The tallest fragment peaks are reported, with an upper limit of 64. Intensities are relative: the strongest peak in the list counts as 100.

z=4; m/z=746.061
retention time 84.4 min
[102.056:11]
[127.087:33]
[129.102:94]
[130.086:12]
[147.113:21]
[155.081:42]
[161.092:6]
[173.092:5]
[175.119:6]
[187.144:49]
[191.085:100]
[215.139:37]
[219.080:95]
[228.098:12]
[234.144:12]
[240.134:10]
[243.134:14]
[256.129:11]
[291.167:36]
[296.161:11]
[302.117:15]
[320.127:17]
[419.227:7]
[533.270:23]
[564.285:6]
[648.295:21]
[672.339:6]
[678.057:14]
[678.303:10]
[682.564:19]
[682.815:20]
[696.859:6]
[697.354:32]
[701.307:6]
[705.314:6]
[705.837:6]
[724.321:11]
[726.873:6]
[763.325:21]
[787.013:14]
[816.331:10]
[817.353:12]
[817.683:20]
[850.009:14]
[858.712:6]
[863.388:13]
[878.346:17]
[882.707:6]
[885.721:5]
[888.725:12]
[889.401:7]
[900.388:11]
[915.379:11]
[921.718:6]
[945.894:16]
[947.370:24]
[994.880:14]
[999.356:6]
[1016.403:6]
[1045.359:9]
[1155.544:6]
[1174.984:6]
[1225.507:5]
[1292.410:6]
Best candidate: M(ox)ATLTSGGEKPNKDLESC(cam)S(ph)DDDNQGSK picked at isotope +1
Confidence: 0.90
Close rivals: M(ox)ATLTSGGEKPNKDLES(ph)C(cam)SDDDNQGSK picked at isotope +1 (0.10)
Positional isomers that this scan does not fully resolve.
Molecular formula: C113H187N34O54PS2; Calculated monoisotopic mass: 2979.2111 Da; Matched intensity: 69%; Bonds covered: 14 of 26; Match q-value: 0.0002; Protein: G patch domain-containing protein 4 (GPATCH4, Q5T3I0); Organism: Homo sapiens; Precursor neutral mass: 2980.215 Da (M+1 peak); Residues the ladder does not order: M1-A2, S6-K10, P11-E16, S17-S19
Peak labels for the leading candidate:
147.113 → y1
234.144 → y2
291.167 → y3
419.227 → y4
533.270 → y5
648.295 → y6
763.325 → y7
878.346 → y8
1292.410 → y11
994.880 → y17++
816.331 → y22+++
850.009 → y23+++
219.080 → b2
320.127 → b3
129.102 → y1-H2O
130.086 → y1-NH3
947.370 → y9-H3PO4
945.894 → y17-H3PO4++
155.081 → b2-CH4SO
256.129 → b3-CH4SO
302.117 → b3-H2O
191.085 → a2
173.092 → int(AT)
187.144 → int(TL-CO)
215.139 → int(TL)
243.134 → int(LE)
697.354 → int(PNKDLE)
102.056 → imm(E)

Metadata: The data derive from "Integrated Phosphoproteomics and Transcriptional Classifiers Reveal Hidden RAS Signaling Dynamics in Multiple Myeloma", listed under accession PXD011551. The sample analysed here came from Homo sapiens. The sample: health: multiple myeloma; strain: AMO-1; extract: phosphopeptide enrichment (Fe3+-IMAC). Enzyme: trypsin. Spectra from Q Exactive Plus, fragmentation method HCD.